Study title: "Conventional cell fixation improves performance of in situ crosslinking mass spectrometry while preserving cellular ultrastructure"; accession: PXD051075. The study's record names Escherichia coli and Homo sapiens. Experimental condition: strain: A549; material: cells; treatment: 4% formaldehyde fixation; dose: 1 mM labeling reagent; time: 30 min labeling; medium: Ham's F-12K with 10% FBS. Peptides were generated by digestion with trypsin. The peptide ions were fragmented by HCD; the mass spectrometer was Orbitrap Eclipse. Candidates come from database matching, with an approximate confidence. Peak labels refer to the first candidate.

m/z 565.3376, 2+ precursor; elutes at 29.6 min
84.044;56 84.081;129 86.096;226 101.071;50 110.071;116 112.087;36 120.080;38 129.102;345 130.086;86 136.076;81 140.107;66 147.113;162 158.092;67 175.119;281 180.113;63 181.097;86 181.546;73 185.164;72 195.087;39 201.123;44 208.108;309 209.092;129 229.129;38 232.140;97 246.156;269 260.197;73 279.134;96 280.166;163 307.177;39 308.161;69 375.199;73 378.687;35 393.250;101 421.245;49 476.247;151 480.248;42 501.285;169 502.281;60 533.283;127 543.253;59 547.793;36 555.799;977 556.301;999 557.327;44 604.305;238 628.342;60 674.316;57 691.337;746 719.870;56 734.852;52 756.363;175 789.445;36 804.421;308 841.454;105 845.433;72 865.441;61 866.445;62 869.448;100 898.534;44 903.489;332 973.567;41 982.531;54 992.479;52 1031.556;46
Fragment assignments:
175.119  y1+ +R
232.140  y2+ +G
789.445  y7+
973.567  y8+ +K[+56.0262]
898.534  b7+
158.092  y1-NH3+
84.044  imm(E-H2O)
86.096  imm(L/I)
112.087  imm(R-NH3)
Proposed peptide: RK[+56.0262]ILTTEGR, 40%